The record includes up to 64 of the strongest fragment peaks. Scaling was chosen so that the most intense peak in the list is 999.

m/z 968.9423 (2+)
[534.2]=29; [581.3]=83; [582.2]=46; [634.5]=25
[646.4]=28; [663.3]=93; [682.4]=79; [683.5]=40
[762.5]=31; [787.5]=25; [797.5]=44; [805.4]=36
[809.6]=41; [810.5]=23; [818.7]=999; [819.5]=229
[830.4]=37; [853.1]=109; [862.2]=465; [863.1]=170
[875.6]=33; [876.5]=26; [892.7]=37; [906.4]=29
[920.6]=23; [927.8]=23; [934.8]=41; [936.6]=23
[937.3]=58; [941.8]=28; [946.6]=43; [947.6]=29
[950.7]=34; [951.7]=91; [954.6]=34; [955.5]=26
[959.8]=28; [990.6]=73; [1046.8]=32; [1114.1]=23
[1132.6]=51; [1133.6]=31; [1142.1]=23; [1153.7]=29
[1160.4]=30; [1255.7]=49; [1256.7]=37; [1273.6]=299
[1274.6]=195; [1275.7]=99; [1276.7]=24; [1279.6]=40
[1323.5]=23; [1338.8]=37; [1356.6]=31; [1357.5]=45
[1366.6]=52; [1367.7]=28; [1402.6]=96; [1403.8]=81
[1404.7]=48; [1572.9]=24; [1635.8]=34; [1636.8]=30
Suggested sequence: M[+15.9949]ESGIEPSVDLETLDER at M+1 [40%]
Assignments:
mz,ion
534.2,b5
663.3,b6
762.5,y6
875.6,y7
946.6,b9
947.6,b9 M+1
990.6,y8
1255.7,y11-H2O
1273.6,y11
1274.6,y11 M+1
1402.6,y12
1403.8,y12 M+1
1572.9,y14

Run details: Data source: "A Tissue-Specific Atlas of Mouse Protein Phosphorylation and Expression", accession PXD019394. Taxonomy: Mus musculus. Sample conditions: run type: fraction series; material: brain; extract: whole proteome, in-gel tryptic digest; fraction: 10. Proteolysis was carried out with trypsin. Instrument and fragmentation method: LTQ Orbitrap, CID. The fragment scans are low resolution (about ±0.5 m/z).